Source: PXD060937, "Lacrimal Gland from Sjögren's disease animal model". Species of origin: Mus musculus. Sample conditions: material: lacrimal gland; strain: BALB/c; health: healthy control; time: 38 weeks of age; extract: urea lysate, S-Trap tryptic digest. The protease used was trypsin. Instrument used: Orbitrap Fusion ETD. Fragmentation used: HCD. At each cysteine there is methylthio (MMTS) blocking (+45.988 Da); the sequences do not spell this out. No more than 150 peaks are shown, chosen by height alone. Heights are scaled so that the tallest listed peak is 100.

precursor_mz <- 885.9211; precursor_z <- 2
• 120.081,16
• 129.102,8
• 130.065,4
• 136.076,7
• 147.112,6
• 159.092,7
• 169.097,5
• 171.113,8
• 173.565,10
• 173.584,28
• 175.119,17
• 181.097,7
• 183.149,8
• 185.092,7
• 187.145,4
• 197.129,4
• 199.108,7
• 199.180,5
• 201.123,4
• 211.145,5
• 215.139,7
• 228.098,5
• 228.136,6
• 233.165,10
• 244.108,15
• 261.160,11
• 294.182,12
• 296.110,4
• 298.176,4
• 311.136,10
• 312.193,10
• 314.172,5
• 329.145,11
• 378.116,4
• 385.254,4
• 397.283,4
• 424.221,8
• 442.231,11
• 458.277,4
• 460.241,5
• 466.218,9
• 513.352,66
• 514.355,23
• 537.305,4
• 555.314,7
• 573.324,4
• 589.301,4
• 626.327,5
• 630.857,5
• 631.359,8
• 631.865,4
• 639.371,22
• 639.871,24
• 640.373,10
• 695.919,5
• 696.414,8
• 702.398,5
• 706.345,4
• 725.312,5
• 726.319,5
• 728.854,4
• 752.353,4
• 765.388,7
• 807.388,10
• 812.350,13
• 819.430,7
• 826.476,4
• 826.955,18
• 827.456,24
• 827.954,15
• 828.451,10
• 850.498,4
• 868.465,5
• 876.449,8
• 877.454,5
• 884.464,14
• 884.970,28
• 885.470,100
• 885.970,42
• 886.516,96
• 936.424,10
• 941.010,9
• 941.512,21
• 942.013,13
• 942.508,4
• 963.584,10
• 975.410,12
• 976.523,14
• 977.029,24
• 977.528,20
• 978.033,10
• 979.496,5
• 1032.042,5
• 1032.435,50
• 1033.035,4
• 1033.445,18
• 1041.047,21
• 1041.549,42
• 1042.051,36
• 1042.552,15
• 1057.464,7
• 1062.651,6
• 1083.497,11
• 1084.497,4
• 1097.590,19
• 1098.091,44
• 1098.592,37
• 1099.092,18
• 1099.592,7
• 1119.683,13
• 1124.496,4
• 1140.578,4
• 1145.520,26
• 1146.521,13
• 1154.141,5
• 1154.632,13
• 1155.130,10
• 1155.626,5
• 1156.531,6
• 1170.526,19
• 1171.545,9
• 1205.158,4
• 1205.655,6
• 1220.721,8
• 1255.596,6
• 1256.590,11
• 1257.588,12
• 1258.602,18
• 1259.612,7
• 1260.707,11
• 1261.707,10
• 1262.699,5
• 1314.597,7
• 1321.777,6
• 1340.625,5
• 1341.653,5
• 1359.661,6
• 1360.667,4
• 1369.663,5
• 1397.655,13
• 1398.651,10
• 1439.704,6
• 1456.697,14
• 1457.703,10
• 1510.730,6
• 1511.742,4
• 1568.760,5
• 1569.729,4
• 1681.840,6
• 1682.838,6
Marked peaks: y1 +K = 147.11 | y2 +C = 296.11 | y4 +GL = 466.22 | y6 +MQ = 725.31 | y7 +S = 812.35 | y8 +Y = 975.41 | y9 +G = 1032.44 | y10 +I = 1145.52 | y11 +L = 1258.60 | y12 +T = 1359.66 | y13 +P = 1456.70 | y13^2 = 728.85 | b2 +GW = 244.11 | b6 = 626.33 | y1-H2O = 129.10 | y12-H2O = 1341.65 | y14-NH3 = 1510.73 | immonium Y = 136.08 | immonium W = 159.09 | y9+i = 1033.45 | y10+i = 1146.52 | y11+i = 1259.61 | y12+i = 1360.67 | y13+i = 1457.70 | y14-NH3+i = 1511.74
First choice: GWAPTLIGYSMQGLCK
Conf.: secure, 99%
Monoisotopic mass: 1769.8303 Da
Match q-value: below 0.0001
Source protein: Solute carrier family 25 member 3 (Slc25a3, Q8VEM8)
Protein positions: 117-132
Precursor neutral mass: 1769.828 Da